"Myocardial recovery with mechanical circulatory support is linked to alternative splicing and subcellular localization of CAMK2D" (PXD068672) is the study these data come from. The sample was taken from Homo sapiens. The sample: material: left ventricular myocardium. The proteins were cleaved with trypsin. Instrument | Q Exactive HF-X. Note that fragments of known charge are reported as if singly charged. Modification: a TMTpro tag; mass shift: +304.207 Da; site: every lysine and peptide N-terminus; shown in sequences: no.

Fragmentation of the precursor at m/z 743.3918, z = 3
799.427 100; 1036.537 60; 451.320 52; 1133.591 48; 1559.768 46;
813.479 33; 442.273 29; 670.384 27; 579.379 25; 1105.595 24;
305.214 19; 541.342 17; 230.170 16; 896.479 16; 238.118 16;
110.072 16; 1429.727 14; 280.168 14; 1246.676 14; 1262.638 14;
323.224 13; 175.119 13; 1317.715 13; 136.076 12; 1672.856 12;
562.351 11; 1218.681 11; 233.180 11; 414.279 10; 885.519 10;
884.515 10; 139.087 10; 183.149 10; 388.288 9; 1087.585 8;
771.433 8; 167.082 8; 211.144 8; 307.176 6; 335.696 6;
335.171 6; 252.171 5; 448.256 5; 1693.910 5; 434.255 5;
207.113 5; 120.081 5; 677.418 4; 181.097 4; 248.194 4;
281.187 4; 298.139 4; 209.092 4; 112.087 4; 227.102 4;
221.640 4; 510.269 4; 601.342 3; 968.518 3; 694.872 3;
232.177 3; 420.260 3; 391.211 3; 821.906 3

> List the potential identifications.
{"HVEEPAS[+79.9663]PLAAYQK": "high, 99%"}

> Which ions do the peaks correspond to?
451.32 y1, 579.38 y2, 813.48 y4, 884.52 y5, 442.27 b1, 221.64 b1(2+), 541.34 b2, 670.38 b3, 335.70 b3(2+), 799.43 b4, 896.48 b5, 562.35 y2-NH3, 391.21 b4-H2O(2+), 1036.54 b7-H3PO4, 1133.59 b8-H3PO4, 1246.68 b9-H3PO4, 1317.72 b10-H3PO4, 694.87 b11-H3PO4(2+), 414.28 a1, 771.43 a4, 183.15 int. PL-CO, 209.09 int. EP-H2O, 211.14 int. PL, 227.10 int. EP, 298.14 int. EPA, 110.07 immonium H, 136.08 immonium Y, 305.21 tag ion, 885.52 y5 M+1

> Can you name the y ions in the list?
y1, y2, y4 and y5.

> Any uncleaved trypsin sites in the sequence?
No, none.